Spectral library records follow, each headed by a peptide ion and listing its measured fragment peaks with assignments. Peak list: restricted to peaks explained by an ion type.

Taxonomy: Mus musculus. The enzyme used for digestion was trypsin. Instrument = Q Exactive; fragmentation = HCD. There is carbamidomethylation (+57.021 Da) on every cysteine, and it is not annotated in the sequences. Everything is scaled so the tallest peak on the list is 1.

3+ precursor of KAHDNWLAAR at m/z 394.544
84.082|0.22 Imm-K-17
86.097|1.00 Imm-L/I
87.056|0.05 Imm-N
88.040|0.02 Imm-D
110.072|0.13 Imm-H
158.093|0.04 y1-17
159.092|0.15 Imm-W
175.119|0.15 y1
183.113|0.03 b2-17
200.140|0.04 b2
229.131|0.04 y2-17
246.156|0.07 y2
275.124|0.03 b5-17^2
300.168|0.03 y3-17
317.194|0.37 y3
376.679|0.02 b6^2
430.279|0.18 y4
504.259|0.07 b9^2
549.245|0.05 b5-17
735.320|0.03 b6-17
752.346|0.03 b6
Est. probability: 99%